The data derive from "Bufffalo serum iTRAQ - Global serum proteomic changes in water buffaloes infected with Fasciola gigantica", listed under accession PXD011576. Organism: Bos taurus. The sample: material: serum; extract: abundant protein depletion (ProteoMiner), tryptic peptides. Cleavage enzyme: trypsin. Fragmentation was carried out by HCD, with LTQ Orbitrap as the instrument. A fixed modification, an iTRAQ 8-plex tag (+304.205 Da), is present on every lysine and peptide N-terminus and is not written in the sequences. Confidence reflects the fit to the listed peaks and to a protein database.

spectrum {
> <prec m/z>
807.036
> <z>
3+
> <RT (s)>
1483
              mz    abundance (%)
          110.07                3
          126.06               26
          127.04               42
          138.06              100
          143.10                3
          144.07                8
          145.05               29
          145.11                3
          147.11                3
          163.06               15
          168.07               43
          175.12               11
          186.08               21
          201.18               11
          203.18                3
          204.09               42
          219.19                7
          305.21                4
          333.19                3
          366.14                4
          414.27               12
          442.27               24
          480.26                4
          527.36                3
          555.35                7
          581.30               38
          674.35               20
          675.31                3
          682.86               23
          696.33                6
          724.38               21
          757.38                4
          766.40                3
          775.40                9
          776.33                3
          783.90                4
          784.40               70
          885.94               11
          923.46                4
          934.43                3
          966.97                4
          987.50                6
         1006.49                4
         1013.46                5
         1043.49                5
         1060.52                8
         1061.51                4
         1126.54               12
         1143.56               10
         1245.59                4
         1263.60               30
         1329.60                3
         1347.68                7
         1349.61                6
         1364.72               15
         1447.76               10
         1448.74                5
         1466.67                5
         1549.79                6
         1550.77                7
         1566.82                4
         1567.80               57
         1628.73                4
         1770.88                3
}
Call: HLN[Glycan:HexNAc2Hex4]DTFSAR (high, 90%)
Chemical formula: C92[13C]7H159N20[15N]O48 | Calculated mass: 2418.0852 Da | Intensity explained: 59% | Precursor neutral mass: 2418.086 Da
Identified fragments:
138.06,ox HexNAc fragment
784.40,Y1²⁺
1567.80,Y1
168.07,ox HexNAc-2H2O
204.09,ox HexNAc
581.30,y5
442.27,b1
682.86,Y0²⁺
186.08,ox HexNAc-H2O
1364.72,Y0
414.27,a1
885.94,Y2²⁺
175.12,y1
144.07,ox HexNAc fragment
555.35,b2
696.33,y6
305.21,tag ion
366.14,ox HexHexNAc
966.97,Y3²⁺
923.46,y8
480.26,y4
1770.88,Y2
527.36,a2
333.19,y3
110.07,Imm-H